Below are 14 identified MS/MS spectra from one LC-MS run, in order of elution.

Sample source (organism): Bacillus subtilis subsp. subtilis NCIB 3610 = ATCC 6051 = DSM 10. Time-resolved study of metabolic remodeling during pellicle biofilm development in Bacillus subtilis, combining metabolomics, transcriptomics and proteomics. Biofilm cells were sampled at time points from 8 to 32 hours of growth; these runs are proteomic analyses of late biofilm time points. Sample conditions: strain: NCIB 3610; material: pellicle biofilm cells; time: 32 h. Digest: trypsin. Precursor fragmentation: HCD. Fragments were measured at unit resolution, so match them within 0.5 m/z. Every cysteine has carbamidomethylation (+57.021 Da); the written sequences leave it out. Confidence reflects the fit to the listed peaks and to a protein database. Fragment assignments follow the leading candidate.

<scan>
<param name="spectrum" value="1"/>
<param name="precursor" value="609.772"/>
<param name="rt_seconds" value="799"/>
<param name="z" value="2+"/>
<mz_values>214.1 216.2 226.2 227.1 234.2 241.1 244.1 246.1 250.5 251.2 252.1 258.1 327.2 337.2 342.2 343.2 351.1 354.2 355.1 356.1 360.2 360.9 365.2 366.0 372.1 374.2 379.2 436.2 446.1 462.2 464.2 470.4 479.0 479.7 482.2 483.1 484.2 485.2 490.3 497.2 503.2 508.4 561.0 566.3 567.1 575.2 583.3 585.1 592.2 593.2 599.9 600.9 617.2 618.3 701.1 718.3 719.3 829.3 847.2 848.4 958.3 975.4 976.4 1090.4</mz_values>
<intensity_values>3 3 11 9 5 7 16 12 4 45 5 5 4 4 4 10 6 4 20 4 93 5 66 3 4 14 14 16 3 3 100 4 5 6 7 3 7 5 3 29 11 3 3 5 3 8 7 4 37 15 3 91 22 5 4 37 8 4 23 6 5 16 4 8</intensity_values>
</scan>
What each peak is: {"246.1": "y2", "374.2": "y3", "503.2": "y4", "617.2": "y5", "718.3": "y6", "847.2": "y7", "975.4": "y8", "1090.4": "y9", "244.1": "b2", "372.1": "b3", "829.3": "y7-H2O", "958.3": "y8-NH3", "226.2": "b2-H2O", "354.2": "b3-H2O", "355.1": "b3-NH3", "484.2": "b4-NH3", "585.1": "b5-NH3", "216.2": "a2", "600.9": "precursor-H2O(2+)", "618.3": "y5 isotope", "719.3": "y6 isotope", "848.4": "y7 isotope", "976.4": "y8 isotope"}
Match: QDQETNEQAR [99%]
Intensity explained: 37%
Protein match: NAD kinase 2 (nadK2, O34934)

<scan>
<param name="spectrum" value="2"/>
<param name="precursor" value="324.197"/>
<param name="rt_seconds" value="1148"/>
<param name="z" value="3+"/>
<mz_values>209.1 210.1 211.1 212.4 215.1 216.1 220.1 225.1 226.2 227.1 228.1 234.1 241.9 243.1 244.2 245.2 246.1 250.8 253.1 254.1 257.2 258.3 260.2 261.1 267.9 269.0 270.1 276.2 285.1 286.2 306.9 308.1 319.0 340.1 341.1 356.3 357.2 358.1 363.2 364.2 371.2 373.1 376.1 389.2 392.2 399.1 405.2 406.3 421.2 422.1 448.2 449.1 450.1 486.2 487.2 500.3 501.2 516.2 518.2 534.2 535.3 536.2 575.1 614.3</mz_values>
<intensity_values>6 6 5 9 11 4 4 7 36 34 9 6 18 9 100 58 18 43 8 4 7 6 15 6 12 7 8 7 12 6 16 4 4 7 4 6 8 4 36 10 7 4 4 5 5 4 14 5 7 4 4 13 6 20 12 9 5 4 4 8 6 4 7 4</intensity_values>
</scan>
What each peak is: {"389.2": "y3", "486.2": "y4", "614.3": "y5", "357.2": "b3", "260.2": "y2 or b2"}
Match: KMPKPEIK [90%]
Intensity explained: 7%
Protein match: Oligosaccharides import ATP-binding protein MsmX (msmX, P94360)

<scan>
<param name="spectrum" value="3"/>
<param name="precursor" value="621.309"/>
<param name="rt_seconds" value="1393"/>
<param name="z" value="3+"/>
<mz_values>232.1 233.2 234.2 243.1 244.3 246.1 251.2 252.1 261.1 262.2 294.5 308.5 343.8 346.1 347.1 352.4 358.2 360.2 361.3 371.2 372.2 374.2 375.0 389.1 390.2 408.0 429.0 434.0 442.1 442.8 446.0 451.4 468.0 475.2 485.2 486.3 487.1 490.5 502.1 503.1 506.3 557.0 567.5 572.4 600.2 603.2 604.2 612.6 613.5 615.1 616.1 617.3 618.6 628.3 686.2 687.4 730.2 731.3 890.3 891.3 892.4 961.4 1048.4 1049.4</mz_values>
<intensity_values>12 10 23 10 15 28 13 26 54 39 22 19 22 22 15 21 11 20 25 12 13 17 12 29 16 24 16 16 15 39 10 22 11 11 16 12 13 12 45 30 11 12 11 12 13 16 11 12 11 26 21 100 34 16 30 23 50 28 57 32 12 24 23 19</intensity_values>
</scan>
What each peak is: {"246.1": "y2", "374.2": "y3", "617.3": "y5", "730.2": "y6", "890.3": "y7", "961.4": "y8", "1048.4": "y9", "389.1": "b3", "502.1": "b4", "686.2": "b6", "343.8": "b6(2+)", "451.4": "b8(2+)", "485.2": "y4-H2O or b4-NH3", "731.3": "y6 isotope", "891.3": "y7 isotope", "1049.4": "y9 isotope"}
Match: NHHLLAQSACINEQAR [99%]
Intensity explained: 39%
Protein match: Putative gamma-glutamylcyclotransferase YkqA (ykqA, P39759)

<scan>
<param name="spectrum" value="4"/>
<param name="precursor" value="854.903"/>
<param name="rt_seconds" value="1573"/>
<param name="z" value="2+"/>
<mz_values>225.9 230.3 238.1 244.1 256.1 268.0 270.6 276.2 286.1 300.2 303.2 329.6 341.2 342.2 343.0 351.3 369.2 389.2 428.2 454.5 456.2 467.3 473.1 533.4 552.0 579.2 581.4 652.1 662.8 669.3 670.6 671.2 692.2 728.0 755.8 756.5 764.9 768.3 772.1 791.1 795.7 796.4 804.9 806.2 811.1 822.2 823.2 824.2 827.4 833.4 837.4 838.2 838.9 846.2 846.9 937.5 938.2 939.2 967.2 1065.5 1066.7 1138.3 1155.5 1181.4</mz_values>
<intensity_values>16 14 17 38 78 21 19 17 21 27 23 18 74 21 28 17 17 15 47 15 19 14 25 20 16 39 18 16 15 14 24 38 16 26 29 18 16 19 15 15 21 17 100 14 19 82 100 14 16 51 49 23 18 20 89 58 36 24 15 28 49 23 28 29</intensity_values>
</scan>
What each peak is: {"303.2": "y2", "579.2": "y4", "822.2": "y7", "937.5": "y8", "1065.5": "y9", "533.4": "y9(2+)", "671.2": "y11(2+)", "755.8": "y13(2+)", "256.1": "b3", "369.2": "b4", "772.1": "b7", "286.1": "y2-NH3", "238.1": "b3-H2O", "341.2": "a4", "846.2": "precursor-H2O(2+)"}
Match: TPGICDKDGGELYQR [99%]
Intensity explained: 30%
Protein match: Adenylate kinase (adk, P16304)

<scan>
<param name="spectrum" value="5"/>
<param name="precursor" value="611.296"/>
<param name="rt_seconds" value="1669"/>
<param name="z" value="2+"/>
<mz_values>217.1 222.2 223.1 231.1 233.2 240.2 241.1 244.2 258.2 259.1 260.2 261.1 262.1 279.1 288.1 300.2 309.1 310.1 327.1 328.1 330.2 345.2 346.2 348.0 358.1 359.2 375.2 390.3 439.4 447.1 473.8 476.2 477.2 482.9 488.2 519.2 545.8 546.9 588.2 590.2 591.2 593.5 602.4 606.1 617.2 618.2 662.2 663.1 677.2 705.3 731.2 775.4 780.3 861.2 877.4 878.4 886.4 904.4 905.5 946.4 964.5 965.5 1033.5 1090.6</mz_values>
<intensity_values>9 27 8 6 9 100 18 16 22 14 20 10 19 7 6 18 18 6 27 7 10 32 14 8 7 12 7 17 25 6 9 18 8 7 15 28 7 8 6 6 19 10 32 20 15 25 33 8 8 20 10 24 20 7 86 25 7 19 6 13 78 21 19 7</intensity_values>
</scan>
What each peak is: {"262.1": "y2", "375.2": "y3", "476.2": "y4", "591.2": "y5", "662.2": "y6", "775.4": "y7", "904.4": "y8", "1033.5": "y9", "447.1": "b4", "358.1": "y3-NH3", "886.4": "y8-H2O", "300.2": "b3-H2O", "602.4": "precursor-H2O(2+)", "477.2": "y4 isotope", "663.1": "y6 isotope", "905.5": "y8 isotope"}
Match: TSEELADTIDK [99%]
Intensity explained: 22%
Protein match: Ribosomal RNA large subunit methyltransferase H (rlmH, Q45601)

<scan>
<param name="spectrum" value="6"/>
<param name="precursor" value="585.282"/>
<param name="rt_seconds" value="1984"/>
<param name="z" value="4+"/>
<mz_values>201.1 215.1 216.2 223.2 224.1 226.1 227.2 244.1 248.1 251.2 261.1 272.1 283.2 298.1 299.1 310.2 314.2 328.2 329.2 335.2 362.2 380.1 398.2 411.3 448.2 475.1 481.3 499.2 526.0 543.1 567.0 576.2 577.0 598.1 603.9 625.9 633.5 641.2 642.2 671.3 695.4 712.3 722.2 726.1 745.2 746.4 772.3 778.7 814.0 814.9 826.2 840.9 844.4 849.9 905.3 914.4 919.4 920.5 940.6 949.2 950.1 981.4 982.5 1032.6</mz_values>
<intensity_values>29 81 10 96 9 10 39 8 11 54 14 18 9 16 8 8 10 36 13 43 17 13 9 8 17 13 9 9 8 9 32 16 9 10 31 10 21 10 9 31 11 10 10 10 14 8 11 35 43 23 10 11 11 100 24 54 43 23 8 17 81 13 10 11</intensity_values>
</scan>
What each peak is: {"248.1": "y2", "335.2": "y3", "448.2": "y4", "745.2": "y6", "844.4": "y7", "981.4": "y8", "778.7": "y12(2+)", "814.0": "y13(2+)", "543.1": "y13(3+)", "849.9": "y14(2+)", "567.0": "y14(3+)", "914.4": "y15(2+)", "671.3": "y17(3+)", "215.1": "b2", "328.2": "b3", "712.3": "b7", "598.1": "b11(2+)", "310.2": "b3-H2O", "641.2": "b6 or y10(2+)", "746.4": "y6 isotope", "982.5": "y8 isotope"}
Match: DVLLAEAANCHYHVCHISTK [99%]
Intensity explained: 42%
Protein match: Dihydroorotase (pyrC, P25995)

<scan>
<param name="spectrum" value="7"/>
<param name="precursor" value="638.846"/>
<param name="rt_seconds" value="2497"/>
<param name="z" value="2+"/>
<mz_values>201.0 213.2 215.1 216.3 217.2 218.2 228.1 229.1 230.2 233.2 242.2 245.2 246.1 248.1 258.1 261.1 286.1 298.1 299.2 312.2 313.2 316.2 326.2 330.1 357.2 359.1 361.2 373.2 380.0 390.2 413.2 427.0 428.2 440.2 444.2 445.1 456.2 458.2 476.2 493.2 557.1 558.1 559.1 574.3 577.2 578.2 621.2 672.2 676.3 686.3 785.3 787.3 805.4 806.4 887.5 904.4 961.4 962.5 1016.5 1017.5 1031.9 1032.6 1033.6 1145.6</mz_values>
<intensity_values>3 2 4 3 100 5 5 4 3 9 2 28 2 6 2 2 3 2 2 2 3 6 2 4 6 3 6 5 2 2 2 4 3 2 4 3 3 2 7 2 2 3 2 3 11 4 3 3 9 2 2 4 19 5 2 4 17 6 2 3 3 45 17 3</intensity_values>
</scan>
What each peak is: {"248.1": "y2", "361.2": "y3", "476.2": "y4", "577.2": "y5", "676.3": "y6", "805.4": "y7", "904.4": "y8", "961.4": "y9", "1032.6": "y10", "1145.6": "y11", "245.2": "b2", "316.2": "b3", "373.2": "b4", "887.5": "y8-NH3", "298.1": "b3-H2O", "217.2": "a2", "444.2": "a5", "578.2": "y5 isotope", "806.4": "y7 isotope", "962.5": "y9 isotope", "1033.6": "y10 isotope"}
Match: MIAGVEVTDLTK [99%]
Intensity explained: 71%
Protein match: DNA repair protein RecN (recN, P17894)

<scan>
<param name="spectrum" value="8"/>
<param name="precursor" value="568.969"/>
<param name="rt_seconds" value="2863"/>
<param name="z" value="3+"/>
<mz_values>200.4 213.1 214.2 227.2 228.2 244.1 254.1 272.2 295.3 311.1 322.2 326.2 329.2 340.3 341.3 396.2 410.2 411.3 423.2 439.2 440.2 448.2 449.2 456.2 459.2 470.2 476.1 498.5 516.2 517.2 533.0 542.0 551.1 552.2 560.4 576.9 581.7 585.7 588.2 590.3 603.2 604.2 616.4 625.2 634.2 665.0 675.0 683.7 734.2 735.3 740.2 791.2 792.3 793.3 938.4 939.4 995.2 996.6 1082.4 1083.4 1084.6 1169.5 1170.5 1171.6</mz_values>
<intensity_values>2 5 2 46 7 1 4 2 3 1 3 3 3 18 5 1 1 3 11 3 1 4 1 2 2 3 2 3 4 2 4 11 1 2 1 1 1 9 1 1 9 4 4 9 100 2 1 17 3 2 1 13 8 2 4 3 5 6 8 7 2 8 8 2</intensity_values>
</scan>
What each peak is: {"516.2": "y4", "603.2": "y5", "734.2": "y6", "791.2": "y7", "938.4": "y8", "470.2": "y8(2+)", "995.2": "y9", "498.5": "y9(2+)", "1082.4": "y10", "542.0": "y10(2+)", "1169.5": "y11", "585.7": "y11(2+)", "634.2": "y12(2+)", "423.2": "y12(3+)", "227.2": "b2", "340.3": "b3", "439.2": "b4", "411.3": "a4", "625.2": "y12-NH3(2+) or y12-H2O(2+)", "683.7": "y13(2+) or b14-H2O(2+)", "517.2": "y4 isotope", "604.2": "y5 isotope", "735.3": "y6 isotope", "792.3": "y7 isotope", "939.4": "y8 isotope"}
Match: LLIVPSSGFGMSGHFR [99%]
Intensity explained: 74%
Protein match: Putative aspartate aminotransferase YhdR (yhdR, O07587)

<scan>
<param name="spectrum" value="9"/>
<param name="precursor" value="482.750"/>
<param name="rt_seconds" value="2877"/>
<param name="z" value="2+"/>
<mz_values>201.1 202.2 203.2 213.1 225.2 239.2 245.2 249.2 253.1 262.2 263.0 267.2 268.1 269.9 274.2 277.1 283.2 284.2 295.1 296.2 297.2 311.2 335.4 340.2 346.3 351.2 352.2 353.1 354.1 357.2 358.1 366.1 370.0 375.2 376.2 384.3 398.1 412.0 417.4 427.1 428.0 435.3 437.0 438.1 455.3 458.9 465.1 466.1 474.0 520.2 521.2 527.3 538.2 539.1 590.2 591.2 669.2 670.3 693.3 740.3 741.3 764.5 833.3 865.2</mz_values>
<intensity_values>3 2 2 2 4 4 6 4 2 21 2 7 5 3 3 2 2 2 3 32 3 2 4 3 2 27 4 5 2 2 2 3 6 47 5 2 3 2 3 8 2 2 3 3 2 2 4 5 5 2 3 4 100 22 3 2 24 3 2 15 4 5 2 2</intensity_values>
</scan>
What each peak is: {"262.2": "y2", "375.2": "y3", "538.2": "y4", "669.2": "y5", "740.3": "y6", "225.2": "b2", "296.2": "b3", "427.1": "b4", "590.2": "b5", "357.2": "y3-H2O", "358.1": "y3-NH3", "520.2": "y4-H2O", "376.2": "y3 isotope", "428.0": "b4 isotope", "539.1": "y4 isotope", "670.3": "y5 isotope", "741.3": "y6 isotope"}
Match: (-17.03)-QIAMYLSR [99%]
Intensity explained: 63%
Protein match: Chromosomal replication initiator protein DnaA (dnaA, P05648)

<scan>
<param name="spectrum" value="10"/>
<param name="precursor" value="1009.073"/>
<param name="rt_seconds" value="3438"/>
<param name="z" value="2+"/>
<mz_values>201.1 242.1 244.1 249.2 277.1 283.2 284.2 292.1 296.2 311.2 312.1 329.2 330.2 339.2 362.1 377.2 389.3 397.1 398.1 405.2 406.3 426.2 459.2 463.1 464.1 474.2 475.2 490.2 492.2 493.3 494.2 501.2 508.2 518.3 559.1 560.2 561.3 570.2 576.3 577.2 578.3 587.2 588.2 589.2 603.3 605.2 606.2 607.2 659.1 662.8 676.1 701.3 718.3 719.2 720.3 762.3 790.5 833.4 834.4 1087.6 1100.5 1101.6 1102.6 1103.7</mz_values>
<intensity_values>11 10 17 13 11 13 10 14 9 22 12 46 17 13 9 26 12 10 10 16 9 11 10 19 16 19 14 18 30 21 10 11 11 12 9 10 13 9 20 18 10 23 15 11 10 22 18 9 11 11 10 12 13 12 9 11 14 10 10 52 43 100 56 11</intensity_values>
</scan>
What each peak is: {"362.1": "y4", "463.1": "y5", "576.3": "y6", "762.3": "y8", "833.4": "y9", "1100.5": "y12", "201.1": "b2", "329.2": "b3", "492.2": "b4", "605.2": "b5", "718.3": "b6", "311.2": "b3-H2O", "474.2": "b4-H2O", "587.2": "b5-H2O", "701.3": "b6-NH3"}
Match: SLQYLLAQPAVASVITGASK [99%]
Intensity explained: 28%
Protein match: Uncharacterized oxidoreductase YqkF (yqkF, P54569)

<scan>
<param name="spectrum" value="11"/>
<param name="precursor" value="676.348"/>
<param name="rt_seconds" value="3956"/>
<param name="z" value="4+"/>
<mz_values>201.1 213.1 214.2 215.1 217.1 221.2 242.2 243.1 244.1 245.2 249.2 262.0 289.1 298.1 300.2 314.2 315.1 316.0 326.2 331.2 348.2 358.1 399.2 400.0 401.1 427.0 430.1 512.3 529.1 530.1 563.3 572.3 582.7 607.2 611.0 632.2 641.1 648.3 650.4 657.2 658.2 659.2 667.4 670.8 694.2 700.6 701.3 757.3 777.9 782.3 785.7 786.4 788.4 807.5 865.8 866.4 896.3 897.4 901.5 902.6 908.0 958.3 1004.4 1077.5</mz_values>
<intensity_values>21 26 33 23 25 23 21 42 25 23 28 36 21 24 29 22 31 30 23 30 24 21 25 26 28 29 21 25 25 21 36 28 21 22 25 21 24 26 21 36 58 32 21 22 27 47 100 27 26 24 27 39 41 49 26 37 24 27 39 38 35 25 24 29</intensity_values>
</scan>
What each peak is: {"348.2": "y3", "694.2": "y7", "807.5": "y8", "657.2": "y13(2+)", "701.3": "y14(2+)", "757.3": "y15(2+)", "866.4": "y17(2+)", "958.3": "y19(2+)", "300.2": "b3", "512.3": "b5", "788.4": "b7", "217.1": "y2-NH3", "331.2": "y3-NH3", "901.5": "b8 or y18(2+)"}
Match: VVTPDLYIACGISGAIQHLAGMSNSK [99%]
Intensity explained: 27%
Protein match: Electron transfer flavoprotein subunit alpha (etfA, P94551)

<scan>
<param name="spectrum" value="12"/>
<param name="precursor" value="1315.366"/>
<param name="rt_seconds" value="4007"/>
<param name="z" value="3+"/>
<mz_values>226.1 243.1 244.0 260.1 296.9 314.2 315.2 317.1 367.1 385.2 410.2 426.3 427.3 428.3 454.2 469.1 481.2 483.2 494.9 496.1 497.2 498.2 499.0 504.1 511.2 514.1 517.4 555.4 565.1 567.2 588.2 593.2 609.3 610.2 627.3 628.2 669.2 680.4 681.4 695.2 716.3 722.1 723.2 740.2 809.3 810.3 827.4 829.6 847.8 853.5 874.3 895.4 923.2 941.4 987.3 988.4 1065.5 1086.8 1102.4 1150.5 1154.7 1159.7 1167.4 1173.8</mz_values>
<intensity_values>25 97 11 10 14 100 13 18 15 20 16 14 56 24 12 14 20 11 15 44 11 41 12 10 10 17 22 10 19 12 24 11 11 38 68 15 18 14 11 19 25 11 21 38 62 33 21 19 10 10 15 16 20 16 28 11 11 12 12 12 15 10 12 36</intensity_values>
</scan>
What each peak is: {"260.1": "y2", "317.1": "y3", "517.4": "y5", "588.2": "y6", "716.3": "y7", "829.6": "y8", "1102.4": "y11", "1173.8": "y12", "243.1": "b2", "314.2": "b3", "427.3": "b4", "498.2": "b5", "627.3": "b6", "740.2": "b7", "827.4": "b8", "226.1": "b2-NH3", "410.2": "b4-NH3", "481.2": "b5-NH3", "609.3": "b6-H2O", "610.2": "b6-NH3", "499.0": "b5 isotope", "628.2": "b6 isotope"}
Match: NQALAELSLPAGVTHTLNEFVLHPSMADSALQASIGLK [90%]
Intensity explained: 51%
Protein match: Polyketide synthase PksN (pksN, O31782)

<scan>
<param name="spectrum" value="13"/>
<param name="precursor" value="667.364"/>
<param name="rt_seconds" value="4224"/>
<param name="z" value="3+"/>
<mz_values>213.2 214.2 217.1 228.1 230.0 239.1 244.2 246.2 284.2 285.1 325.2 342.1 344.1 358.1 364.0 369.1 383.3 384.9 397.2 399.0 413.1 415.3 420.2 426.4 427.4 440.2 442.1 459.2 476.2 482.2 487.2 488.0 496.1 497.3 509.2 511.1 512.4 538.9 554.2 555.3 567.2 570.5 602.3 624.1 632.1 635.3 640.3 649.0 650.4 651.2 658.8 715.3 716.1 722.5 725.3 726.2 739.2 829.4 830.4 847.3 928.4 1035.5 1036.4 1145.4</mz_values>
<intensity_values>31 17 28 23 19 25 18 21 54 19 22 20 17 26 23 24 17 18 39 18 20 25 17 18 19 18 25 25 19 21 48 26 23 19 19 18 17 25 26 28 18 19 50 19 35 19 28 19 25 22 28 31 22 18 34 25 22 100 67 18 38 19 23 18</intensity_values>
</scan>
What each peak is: {"246.2": "y2", "487.2": "y5", "244.2": "y5(2+)", "602.3": "y6", "715.3": "y7", "358.1": "y7(2+)", "829.4": "y8", "415.3": "y8(2+)", "928.4": "y9", "284.2": "b3", "397.2": "b4", "725.3": "b7", "830.4": "y8 isotope"}
Match: IAVIVNDMSEVNIDAGLVK [99%]
Intensity explained: 33%
Protein match: Zinc chaperone YciC (yciC, P94400)

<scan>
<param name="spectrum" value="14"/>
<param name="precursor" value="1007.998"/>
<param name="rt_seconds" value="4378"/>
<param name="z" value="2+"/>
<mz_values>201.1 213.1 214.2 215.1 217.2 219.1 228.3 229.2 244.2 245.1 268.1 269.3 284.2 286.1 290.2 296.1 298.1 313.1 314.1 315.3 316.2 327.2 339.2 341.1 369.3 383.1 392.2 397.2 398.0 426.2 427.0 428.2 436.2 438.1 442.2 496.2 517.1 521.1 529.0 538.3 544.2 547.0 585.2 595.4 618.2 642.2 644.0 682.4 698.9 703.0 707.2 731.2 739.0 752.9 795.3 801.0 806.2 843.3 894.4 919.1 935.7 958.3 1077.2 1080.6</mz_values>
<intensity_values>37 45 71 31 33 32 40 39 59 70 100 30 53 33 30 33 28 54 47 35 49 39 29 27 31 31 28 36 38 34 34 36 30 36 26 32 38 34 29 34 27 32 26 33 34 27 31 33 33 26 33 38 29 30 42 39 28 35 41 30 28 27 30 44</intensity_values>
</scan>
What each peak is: {"438.1": "y4", "682.4": "y6", "795.3": "y7", "894.4": "y8", "1080.6": "y9", "801.0": "y13(2+)", "958.3": "y16(2+)", "286.1": "b3", "806.2": "b7", "268.1": "b3-H2O", "397.2": "b4-H2O"}
Match: VSVEPFFEWVIDESGFK [99%]
Intensity explained: 20%
Protein match: Mannitol-1-phosphate 5-dehydrogenase (mtlD, P42957)